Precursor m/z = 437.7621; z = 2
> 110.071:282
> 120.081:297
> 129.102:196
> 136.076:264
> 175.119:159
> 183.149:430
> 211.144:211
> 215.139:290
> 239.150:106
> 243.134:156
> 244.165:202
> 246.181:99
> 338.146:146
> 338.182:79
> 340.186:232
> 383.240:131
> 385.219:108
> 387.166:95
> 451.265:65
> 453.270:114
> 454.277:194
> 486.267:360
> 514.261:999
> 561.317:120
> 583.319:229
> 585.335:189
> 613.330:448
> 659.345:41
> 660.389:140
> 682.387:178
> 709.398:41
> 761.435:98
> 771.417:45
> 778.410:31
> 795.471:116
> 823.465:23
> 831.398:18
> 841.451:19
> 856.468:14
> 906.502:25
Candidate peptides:
1) LTVLC[+57.0215]LR: very likely
Modified residues: carbamidomethylation on C5 | Monoisotopic mass: 873.5106 Da | Share of listed intensity explained: 12% | Taxon: Homo sapiens | Neutral mass: 873.510 Da
Explained peaks:
| m/z | ion |
|---|---|
| 175.12 | y1 |
| 215.14 | b2 |
| 561.32 | y4 |
| 660.39 | y5 |
| 761.44 | y6 |

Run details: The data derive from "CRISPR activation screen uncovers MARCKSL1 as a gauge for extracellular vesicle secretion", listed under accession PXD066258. Material from Homo sapiens was analysed. Proteolysis was carried out with trypsin. Which fragmentation method? HCD.